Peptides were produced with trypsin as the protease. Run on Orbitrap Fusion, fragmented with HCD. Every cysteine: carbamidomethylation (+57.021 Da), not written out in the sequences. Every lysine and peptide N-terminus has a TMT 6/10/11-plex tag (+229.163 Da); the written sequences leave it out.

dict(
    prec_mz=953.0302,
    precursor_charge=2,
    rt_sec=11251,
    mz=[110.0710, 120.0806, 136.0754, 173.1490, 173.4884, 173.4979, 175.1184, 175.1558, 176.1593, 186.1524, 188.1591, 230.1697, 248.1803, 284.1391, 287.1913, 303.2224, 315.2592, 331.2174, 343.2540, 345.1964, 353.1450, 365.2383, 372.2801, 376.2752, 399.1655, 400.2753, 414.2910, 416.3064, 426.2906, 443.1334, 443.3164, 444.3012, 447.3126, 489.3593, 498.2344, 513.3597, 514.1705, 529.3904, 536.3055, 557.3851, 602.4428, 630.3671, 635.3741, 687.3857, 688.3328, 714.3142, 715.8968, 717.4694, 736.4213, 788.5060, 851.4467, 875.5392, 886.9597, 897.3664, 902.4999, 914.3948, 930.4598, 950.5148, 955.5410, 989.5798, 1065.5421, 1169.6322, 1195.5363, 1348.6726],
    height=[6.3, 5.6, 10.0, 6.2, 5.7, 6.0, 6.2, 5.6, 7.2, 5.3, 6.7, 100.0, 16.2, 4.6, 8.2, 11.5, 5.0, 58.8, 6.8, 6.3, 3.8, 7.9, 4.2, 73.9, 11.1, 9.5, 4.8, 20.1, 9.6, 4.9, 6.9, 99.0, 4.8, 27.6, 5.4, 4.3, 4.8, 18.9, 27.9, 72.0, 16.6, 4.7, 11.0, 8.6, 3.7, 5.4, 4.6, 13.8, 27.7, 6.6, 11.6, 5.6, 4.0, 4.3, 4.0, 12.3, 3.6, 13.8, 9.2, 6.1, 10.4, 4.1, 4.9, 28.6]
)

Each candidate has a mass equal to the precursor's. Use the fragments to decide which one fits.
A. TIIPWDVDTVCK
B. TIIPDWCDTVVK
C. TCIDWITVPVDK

Select A (TIIPWDVDTVCK). Tally of matched b and y ions: 13 for A, 7 for B and 2 for C.

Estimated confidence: confident, 99%
Ions assigned: y1 (376.2752), y2 (536.3055), y3 (635.3741), y4 (736.4213), y5 (851.4467), y6 (950.5148), y7 (1065.5421), y9 (1348.6726), b1 (331.2174), b2 (444.3012), b3 (557.3851), b6 (955.5410), b8 (1169.6322), b2-H2O (426.2906), a1 (303.2224), a2 (416.3064), a3 (529.3904), int PW (284.1391), int PWD (399.1655), int PWDV (498.2344), cleaved tag (230.1697)